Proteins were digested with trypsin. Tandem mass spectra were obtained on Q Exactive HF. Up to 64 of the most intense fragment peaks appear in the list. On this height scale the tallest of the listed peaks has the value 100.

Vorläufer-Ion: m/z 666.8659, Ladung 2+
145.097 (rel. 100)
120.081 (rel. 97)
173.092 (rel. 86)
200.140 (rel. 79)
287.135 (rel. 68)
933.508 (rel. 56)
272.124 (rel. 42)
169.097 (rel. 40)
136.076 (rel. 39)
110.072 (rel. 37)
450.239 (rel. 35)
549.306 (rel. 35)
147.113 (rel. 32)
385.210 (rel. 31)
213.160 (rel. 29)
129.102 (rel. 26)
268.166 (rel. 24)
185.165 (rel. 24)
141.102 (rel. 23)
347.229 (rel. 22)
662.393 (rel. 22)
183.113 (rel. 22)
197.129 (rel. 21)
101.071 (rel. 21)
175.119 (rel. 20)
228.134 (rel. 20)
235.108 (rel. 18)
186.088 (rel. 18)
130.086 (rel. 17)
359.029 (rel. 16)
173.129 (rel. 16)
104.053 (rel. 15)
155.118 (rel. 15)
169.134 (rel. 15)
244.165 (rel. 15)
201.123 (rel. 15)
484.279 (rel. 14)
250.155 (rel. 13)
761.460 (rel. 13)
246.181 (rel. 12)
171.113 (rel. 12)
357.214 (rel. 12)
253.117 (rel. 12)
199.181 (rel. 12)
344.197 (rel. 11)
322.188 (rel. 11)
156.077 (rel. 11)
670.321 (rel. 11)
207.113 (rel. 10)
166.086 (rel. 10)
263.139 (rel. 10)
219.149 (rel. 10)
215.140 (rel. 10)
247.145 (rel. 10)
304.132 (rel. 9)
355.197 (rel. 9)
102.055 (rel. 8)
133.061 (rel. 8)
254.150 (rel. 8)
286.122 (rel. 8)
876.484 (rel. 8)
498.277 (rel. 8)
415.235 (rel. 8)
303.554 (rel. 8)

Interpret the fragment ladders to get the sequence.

Converting the precursor at m/z 666.8659 (2+) to neutral mass gives 1331.717 Da.

Stepping through the y ions from the C-terminus, beginning from water plus a proton (19.018):
y1 147.113: +128.095 = K
y2 246.181: +99.068 = V
y3 347.229: +101.048 = T
y4 450.239: +103.010 = C
y5 549.306: +99.067 = V
y6 662.393: +113.087 = L/I
y7 761.460: +99.067 = V
y8 876.484: +115.024 = D
y9 933.508: +57.024 = G
From: last y ion; to: whole peptide (MH+); difference: 399.22 = residues not identified by this step

The b ions, taken from the N-terminus, build up from a proton (1.007):
b2 173.092: +172.085 = perhaps A + T (order unknown)
b3 287.135: +114.043 = N

From b 287.135, y 933.508 and the neutral mass: 113.09 = L/I

Putting the steps together: (172.085 Da)NLGDVLVCTVK. This is not a full sequence. Leu and Ile weigh the same, so both are written L.

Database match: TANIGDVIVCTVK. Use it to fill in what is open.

172.085 Da is TA, whose residues add up to 172.085.
Its calculated mass is 1331.712 Da, and the precursor gives 1331.717.

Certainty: confident
Peak labels: 129.10 is y1-H2O; 130.09 is y1-NH3; 145.10 is a2; 147.11 is y1; 173.09 is b2; 246.18 is y2; 272.12 is int GDV; 286.12 is int VCT-H2O; 287.14 is b3; 304.13 is int VCT; 347.23 is y3; 385.21 is int IGDV; 415.24 is int VIVC; 450.24 is y4; 549.31 is y5; 662.39 is y6; 761.46 is y7; 876.48 is y8; 933.51 is y9